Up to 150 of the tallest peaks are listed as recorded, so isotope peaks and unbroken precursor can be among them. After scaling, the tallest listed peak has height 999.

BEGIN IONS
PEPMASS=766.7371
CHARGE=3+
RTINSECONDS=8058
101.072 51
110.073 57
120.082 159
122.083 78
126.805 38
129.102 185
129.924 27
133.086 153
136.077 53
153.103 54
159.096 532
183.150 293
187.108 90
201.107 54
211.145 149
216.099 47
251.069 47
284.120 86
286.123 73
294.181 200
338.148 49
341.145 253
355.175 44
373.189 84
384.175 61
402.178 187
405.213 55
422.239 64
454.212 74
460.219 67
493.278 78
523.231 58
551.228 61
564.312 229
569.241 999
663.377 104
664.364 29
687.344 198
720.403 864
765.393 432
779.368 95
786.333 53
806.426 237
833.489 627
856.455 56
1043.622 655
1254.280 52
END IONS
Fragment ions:
294.18	y2
422.24	y3
493.28	y4
564.31	y5
663.38	y6
720.40	y7
833.49	y8
1043.62	y10
806.43	y16 2+
187.11	b2
373.19	b3
460.22	b4
687.34	b6
129.10	y1-H2O
405.21	y3-NH3
355.18	b3-H2O
183.15	int PI-CO
211.15	int PI
216.10	int SQ
286.12	int PMG
341.15	int GPAD
402.18	int WSQ
454.21	int PMGPA
569.24	int PMGPAD
101.07	imm Q
120.08	imm F
Putative peptide: SVWSQVPMGPADPILGVAAQFK
Confidence: confident
Elemental formula: C106H164N26O29S
Theoretical neutral mass: 2297.1878 Da
Precursor mass error: +0.7 ppm
Order not shown by the fragments: S1-V2, Q5-V6, P7-D12, P13-I14, F21-K22

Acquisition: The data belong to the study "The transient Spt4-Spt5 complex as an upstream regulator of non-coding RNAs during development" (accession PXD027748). Sample species: Paramecium tetraurelia. Experimental condition: material: whole-cell extract; time: beginning of sexual cycle (meiosis); medium: WGP medium, then starved; extract: anti-FLAG immunoprecipitate. Protein digestion was performed with trypsin. Instrument used: Q Exactive.